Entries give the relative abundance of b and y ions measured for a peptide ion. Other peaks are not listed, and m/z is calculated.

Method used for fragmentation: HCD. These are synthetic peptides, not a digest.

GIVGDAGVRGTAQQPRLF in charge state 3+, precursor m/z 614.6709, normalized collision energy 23
'166.086','4'[y1] '171.113','29'[b2] '270.181','14'[b3] '327.203','4'[b4] '442.230','2'[b5] '513.267','2'[b6] '532.324','8'[y4] '587.328','4'[y10 2+] '655.844','2'[b14 2+] '660.383','2'[y5]
'665.373','20'[y12 2+] '700.891','20'[y13 2+] '758.405','18'[y14 2+] '786.916','100'[y15 2+] '788.441','8'[y6] '836.450','75'[y16 2+]

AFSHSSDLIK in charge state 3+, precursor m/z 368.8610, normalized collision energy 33
'147.113','100'[y1] '187.144','4'[y3 2+] '219.113','6'[b2] '260.197','26'[y2] '373.281','13'[y3] '400.219','33'[y7 2+] '443.204','2'[b4] '443.735','20'[y8 2+] '517.269','3'[y9 2+] '575.340','11'[y5]
'662.372','44'[y6] '732.295','4'[b7] '799.431','8'[y7] '886.463','3'[y8]

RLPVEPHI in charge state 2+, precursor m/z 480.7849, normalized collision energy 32
'132.102','5'[y1] '269.161','18'[y2] '270.192','4'[b2] '298.182','4'[b5 2+] '346.708','3'[b6 2+] '366.214','32'[y3] '415.238','19'[b7 2+] '466.314','14'[b4] '595.356','100'[b5] '691.377','4'[y6]
'692.409','32'[b6] '829.468','4'[b7]

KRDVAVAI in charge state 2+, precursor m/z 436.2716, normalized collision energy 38
'132.102','93'[y1] '203.139','65'[y2] '250.153','6'[b4 2+] '285.203','6'[b2] '285.672','11'[b5 2+] '335.206','6'[b6 2+] '370.724','1'[b7 2+] '400.230','15'[b3] '472.313','1'[y5] '499.299','16'[b4]
'570.336','100'[b5] '669.404','54'[b6] '740.441','24'[b7]

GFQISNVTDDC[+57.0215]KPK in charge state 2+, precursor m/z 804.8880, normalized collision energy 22
'244.166','50'[y2] '333.156','75'[b3] '532.291','50'[y4] '647.315','25'[b6] '702.843','50'[y12 2+] '746.383','25'[b7] '863.393','75'[y7] '962.461','25'[y8] '1076.504','25'[y9] '1077.485','25'[b10]
'1163.536','100'[y10] '1276.620','25'[y11]

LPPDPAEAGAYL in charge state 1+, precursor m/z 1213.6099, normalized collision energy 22
'211.144','3'[b2] '591.314','9'[b6] '720.356','18'[b7] '791.393','100'[y8] '848.415','10'[b9] '919.452','53'[b10] '1003.473','31'[y10] '1082.515','60'[b11] '1100.526','37'[y11]

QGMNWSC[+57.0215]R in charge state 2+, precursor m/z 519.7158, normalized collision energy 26
'175.119','11'[y1] '186.087','12'[b2] '304.634','1'[y4 2+] '317.128','12'[b3] '335.150','19'[y2] '361.656','8'[y5 2+] '422.182','100'[y3] '427.176','5'[y6 2+] '431.171','1'[b4] '608.261','63'[y4]
'722.304','47'[y5] '853.344','22'[y6] '864.313','1'[b7] '910.366','20'[y7]

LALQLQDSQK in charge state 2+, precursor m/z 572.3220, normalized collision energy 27
'147.113','8'[y1] '185.128','71'[b2] '275.171','3'[y2] '298.213','20'[b3] '362.203','15'[y3] '423.719','10'[y7 2+] '426.271','22'[b4] '477.230','23'[y4] '480.261','57'[y8 2+] '515.780','5'[y9 2+]
'539.355','7'[b5] '605.289','44'[y5] '667.414','2'[b6] '718.373','100'[y6] '782.441','2'[b7] '846.432','58'[y7] '959.516','56'[y8] '997.531','1'[b9] '1030.553','21'[y9]

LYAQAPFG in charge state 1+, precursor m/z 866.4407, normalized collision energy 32
'223.108','15'[y2] '277.155','44'[b2] '320.160','100'[y3] '348.192','30'[b3] '391.198','24'[y4] '476.250','15'[b4] '547.287','20'[b5] '644.340','3'[b6]

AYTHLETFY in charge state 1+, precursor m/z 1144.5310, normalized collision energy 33
'235.108','4'[b2] '329.150','5'[y2] '336.155','4'[b3] '473.214','100'[b4] '586.298','81'[b5] '715.341','64'[b6] '809.383','16'[y6] '816.389','28'[b7] '910.430','6'[y7] '963.457','10'[b8]